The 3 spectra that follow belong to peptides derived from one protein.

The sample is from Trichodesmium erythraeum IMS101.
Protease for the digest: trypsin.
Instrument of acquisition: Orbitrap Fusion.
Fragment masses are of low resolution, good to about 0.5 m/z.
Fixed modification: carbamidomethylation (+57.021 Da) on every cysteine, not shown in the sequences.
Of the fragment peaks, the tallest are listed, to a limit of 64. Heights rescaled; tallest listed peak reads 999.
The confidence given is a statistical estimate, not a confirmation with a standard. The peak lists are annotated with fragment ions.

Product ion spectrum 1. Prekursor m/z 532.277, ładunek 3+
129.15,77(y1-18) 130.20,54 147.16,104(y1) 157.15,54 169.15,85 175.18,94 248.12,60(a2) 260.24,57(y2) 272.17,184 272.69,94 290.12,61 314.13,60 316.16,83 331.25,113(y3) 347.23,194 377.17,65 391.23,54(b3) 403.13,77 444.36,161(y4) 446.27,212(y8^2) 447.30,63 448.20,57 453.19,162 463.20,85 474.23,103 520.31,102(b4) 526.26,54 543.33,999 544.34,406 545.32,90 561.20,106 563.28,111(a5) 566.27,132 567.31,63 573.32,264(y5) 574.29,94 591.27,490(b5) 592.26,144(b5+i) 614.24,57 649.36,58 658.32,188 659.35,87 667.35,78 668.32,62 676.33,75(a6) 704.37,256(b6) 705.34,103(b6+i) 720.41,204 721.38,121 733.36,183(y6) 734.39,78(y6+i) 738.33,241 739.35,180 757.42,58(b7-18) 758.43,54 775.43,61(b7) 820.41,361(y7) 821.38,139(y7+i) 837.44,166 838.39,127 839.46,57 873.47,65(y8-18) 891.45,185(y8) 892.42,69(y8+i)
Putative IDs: {"KFDEAIASCELAIK": "confident"}

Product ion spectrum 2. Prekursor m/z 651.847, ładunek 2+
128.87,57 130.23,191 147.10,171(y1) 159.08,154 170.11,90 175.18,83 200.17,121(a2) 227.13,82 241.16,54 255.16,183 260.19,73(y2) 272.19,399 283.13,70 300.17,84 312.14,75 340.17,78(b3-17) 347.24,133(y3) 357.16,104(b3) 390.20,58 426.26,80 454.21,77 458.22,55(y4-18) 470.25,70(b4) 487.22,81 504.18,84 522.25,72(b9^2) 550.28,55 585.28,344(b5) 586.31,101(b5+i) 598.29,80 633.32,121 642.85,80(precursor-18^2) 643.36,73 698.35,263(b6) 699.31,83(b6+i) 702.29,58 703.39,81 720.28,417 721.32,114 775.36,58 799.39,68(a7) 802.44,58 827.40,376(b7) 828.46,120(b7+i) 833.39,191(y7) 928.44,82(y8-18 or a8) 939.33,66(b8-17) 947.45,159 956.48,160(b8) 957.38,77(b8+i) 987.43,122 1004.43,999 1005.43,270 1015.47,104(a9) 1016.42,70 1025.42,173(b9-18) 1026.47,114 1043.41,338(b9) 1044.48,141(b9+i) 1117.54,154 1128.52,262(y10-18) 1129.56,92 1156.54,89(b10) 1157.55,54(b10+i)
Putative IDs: {"RAELDLEESIK": "confident"}

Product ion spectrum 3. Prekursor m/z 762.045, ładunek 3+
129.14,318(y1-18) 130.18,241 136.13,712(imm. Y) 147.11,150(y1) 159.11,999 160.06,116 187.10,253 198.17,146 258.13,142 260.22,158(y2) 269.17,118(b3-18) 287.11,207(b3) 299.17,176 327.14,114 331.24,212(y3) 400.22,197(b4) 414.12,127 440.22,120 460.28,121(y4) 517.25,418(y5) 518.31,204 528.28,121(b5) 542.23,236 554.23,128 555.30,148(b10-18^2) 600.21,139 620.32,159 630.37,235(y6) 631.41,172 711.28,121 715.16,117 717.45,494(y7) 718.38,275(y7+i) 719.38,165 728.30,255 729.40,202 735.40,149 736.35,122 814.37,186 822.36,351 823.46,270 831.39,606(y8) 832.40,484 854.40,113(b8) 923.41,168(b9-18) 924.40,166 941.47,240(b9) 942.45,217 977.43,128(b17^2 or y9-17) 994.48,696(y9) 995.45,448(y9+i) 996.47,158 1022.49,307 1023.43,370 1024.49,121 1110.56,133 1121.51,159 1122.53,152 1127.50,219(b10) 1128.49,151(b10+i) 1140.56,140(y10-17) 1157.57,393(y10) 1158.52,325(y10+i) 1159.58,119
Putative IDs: {"ASQIKPDNSWYYNSLGEALK": "confident"}

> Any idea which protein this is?
Glycosyl transferase, family 2 (Tery_2707, Q111C8).

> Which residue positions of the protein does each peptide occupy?
KFDEAIASCELAIK (26-39), ASQIKPDNSWYYNSLGEALK (550-569), RAELDLEESIK (673-683).

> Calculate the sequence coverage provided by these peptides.
Sequence coverage: 45/1486 residues, 3%.